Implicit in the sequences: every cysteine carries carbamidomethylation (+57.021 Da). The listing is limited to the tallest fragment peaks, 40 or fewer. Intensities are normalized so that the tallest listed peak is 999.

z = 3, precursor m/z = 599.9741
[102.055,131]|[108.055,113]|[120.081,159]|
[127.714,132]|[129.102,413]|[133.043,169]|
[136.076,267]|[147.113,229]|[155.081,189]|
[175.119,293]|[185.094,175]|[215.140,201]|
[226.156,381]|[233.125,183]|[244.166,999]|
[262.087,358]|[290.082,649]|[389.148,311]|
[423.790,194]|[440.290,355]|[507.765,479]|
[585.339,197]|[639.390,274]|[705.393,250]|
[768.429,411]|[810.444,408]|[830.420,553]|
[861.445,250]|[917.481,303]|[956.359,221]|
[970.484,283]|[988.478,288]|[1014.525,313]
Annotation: {"147.11": "y1 +K", "244.17": "y2 +P", "440.29": "y4 +PV", "639.39": "y6 +AQ", "768.43": "y7 +E", "705.39": "y13^2", "290.08": "b2 +CE", "389.15": "b3 +V", "129.10": "y1-H2O", "226.16": "y2-H2O", "810.44": "y15-H2O^2", "133.04": "a1", "262.09": "a2", "102.06": "imm(E)"}
Sequence: CEVPKESTVEAQPVPK, probability 90%
Theoretical neutral mass: 1796.8979 Da | Mass error: +1.5 ppm | Explained intensity: 53% | Bonds covered: 7 of 15 | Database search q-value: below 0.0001 | From protein: Formation of crista junctions protein 1 (TGME49_213670, S8F910) | Observed mass: 1796.900 Da

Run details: Sample: Toxoplasma gondii ME49. Sample conditions: strain: ME49; extract: in-gel tryptic digest. Protease used: trypsin. The instrument used was Orbitrap Eclipse.